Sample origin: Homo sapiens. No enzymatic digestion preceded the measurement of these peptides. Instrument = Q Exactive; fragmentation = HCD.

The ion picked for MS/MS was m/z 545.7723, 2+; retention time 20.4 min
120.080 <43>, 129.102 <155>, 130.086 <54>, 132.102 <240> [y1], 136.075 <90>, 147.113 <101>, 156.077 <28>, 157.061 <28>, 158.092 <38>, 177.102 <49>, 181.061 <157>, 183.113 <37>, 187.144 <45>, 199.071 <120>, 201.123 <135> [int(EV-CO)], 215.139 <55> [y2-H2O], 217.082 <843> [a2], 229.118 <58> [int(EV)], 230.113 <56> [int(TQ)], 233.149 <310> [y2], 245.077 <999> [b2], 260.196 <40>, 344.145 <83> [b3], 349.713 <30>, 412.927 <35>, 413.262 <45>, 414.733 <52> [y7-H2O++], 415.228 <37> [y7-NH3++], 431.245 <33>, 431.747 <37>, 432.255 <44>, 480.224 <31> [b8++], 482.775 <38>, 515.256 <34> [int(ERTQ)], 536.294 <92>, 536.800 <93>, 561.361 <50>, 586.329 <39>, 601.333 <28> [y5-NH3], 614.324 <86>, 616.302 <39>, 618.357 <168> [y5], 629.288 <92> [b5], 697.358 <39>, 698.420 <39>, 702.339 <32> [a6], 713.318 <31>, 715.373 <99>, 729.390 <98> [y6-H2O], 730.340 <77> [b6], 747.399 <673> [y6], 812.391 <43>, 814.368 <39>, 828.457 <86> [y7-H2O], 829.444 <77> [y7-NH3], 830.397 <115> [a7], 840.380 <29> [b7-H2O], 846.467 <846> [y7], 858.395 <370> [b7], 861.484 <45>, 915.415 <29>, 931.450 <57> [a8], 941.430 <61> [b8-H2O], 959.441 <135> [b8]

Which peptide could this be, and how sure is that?
DEVERTQTL
Confidence: 0.99
Lower-ranked matches: n/a

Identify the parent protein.
Kinesin-like protein KIF15 (KIF15, Q9NS87), residues 1289 to 1297.